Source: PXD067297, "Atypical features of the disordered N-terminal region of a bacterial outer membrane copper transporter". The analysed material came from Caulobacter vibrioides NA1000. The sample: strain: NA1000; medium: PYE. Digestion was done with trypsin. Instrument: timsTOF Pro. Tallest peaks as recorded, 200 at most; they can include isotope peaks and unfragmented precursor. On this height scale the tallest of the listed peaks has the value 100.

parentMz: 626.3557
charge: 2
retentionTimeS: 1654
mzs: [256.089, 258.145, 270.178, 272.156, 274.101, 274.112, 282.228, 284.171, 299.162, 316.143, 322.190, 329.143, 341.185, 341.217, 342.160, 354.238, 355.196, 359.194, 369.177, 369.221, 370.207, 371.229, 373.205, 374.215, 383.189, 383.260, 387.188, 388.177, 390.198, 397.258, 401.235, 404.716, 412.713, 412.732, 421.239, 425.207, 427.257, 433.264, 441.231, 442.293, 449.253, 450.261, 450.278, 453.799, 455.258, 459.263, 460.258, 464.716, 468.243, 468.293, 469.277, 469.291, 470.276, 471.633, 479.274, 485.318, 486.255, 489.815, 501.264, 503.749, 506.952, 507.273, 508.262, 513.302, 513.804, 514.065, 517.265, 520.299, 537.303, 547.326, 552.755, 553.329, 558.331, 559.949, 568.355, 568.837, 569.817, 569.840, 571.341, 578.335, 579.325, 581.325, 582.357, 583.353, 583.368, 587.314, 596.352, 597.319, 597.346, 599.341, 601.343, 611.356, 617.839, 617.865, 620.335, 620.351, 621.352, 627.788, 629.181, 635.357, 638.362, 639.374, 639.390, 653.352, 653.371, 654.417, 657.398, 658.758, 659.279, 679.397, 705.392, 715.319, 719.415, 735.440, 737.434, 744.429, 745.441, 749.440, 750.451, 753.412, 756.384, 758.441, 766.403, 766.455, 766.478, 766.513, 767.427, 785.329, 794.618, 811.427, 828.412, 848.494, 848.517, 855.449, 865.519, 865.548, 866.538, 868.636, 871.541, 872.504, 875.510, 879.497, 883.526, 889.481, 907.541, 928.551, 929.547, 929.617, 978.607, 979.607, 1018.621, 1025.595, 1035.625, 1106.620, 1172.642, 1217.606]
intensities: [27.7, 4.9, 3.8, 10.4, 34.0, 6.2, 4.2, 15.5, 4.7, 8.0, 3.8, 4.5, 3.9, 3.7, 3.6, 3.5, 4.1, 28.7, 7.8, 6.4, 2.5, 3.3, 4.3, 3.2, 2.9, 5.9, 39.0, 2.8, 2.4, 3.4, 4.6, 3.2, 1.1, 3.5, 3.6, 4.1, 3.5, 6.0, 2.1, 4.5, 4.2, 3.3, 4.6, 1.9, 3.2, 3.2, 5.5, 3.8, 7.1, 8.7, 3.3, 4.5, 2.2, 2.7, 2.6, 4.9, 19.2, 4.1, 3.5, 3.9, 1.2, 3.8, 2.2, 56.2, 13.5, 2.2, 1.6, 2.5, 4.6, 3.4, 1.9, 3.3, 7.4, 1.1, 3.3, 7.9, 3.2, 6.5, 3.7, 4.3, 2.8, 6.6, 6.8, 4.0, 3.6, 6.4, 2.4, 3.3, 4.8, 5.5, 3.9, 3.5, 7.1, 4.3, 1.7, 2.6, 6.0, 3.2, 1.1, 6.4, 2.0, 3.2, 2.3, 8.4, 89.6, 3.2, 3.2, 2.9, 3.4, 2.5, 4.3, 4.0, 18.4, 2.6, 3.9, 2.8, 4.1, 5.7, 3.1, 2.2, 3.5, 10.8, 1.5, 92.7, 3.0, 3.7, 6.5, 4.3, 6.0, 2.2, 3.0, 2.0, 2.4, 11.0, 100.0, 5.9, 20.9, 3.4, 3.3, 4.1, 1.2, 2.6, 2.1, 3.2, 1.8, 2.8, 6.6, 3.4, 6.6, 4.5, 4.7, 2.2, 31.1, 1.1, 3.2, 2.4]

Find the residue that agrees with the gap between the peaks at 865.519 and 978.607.
That is a gap of 113.088, so it matches leucine or isoleucine (L/I) (residue mass 113.084).

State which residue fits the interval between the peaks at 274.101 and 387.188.
Taking the difference yields 113.087, in agreement with leucine or isoleucine (L/I), residue mass 113.084.

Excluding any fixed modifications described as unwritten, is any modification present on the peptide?
No, nothing to report.

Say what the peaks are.
y(8) (865.519); y(7) (766.455); y(6) (653.371); b(4) (387.188); b(3) (274.101); y(10) (1035.625); a(4) (359.194); b(3)-H2O (256.089); b(5) (486.255); y(2) (284.171); b(9) (855.449); y(4) (468.293); y(11)++ (568.837); b(4)-H2O (369.177); b(5)-H2O (468.243); prec-NH3++ (617.839); b(6)-H2O (581.325); y(9) (978.607); y(8)++ (433.264); y(7)-NH3 (749.440); b(6) (599.341); y(10)-NH3 (1018.621); y(4)-H2O (450.278); y(9) isotope (979.607); y(9)++ (489.815); internal GIV (270.178); a(6) (571.341); y(3) (397.258); internal TGIV (371.229); y(5)-NH3 (579.325); internal LGQA (370.207); y(5) (596.352); y(8)-NH3 (848.494); b(8)-H2O (766.403)

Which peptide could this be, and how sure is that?
1. DTGIVLGQAIHK: 99%

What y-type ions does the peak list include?
y2, y3, y4, y5, y6, y7, y8, y9, y10 and y11.

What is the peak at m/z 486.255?
m/z 486.255 corresponds to b(5), i.e. the first 5 residues (DTGIV), charge 1+.

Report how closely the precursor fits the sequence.
With a calculated m/z of 626.3564, the error comes to -1.1 ppm.